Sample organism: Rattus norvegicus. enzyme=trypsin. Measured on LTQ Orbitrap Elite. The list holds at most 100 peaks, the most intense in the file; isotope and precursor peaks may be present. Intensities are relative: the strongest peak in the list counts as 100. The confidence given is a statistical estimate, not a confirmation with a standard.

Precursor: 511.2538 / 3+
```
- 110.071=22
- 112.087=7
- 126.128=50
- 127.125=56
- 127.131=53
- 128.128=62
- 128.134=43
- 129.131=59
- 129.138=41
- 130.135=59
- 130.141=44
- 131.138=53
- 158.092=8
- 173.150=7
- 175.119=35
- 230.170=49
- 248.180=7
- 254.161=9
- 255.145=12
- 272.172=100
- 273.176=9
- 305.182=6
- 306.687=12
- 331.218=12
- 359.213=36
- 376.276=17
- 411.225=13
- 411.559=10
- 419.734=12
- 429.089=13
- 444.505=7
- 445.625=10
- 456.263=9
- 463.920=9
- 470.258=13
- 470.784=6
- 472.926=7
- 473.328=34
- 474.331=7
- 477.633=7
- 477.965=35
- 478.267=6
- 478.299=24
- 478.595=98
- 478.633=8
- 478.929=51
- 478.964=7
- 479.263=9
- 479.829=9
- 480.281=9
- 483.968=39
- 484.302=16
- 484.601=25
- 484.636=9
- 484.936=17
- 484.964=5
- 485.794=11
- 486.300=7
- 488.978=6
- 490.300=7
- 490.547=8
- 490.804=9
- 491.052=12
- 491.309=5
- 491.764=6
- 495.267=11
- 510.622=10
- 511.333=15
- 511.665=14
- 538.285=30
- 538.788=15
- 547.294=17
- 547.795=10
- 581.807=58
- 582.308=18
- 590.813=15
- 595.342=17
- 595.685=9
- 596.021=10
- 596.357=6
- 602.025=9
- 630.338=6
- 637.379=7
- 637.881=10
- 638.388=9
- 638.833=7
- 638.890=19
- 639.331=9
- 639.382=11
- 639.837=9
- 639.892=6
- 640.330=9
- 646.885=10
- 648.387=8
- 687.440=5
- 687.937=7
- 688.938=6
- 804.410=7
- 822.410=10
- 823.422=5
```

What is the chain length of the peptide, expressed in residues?
11 residues in total.

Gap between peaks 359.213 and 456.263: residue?
The observed gap, 97.050, agrees with the residue mass of proline (P), 97.053.

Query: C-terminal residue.
Arginine (R)

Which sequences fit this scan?
(+229.16)-EPRPETPGS(+79.97)PR
Conf.: very high, 98%

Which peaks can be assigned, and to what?
112.087 -> R-NH3 immonium | 126.128 -> reporter ion | 127.125 -> reporter ion | 127.131 -> reporter ion | 128.128 -> reporter ion | 128.134 -> reporter ion | 129.131 -> reporter ion | 129.138 -> reporter ion | 130.135 -> reporter ion | 130.141 -> reporter ion | 131.138 -> reporter ion | 158.092 -> y1-NH3 | 175.119 -> y1 | 230.170 -> whole tag | 254.161 -> y2-H2O | 255.145 -> y2-NH3 | 272.172 -> y2 | 273.176 -> y2 13C | 306.687 -> b3^2 | 331.218 -> a1 | 359.213 -> b1 | 411.225 -> b5-NH3^2 | 419.734 -> b5^2 | 456.263 -> b2 | 470.258 -> b6^2 | 478.595 -> prec-H3PO4^3 | 478.929 -> prec-H3PO4^3 13C | 479.263 -> prec-H3PO4^3 13C2 | 495.267 -> y5-H3PO4 | 538.285 -> b8-H2O^2 | 538.788 -> b8-H2O^2 13C | 547.294 -> b8^2 | 547.795 -> b8^2 13C | 581.807 -> b9-H3PO4^2 | 582.308 -> b9-H3PO4^2 13C | 595.342 -> b3-NH3 | 630.338 -> b10-H3PO4^2 | 822.410 -> y8-H3PO4

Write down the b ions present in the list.
b1, b2, b3, b5, b6 and b8.

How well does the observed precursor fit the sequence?
Calc. m/z 511.2538, error +0.1 ppm.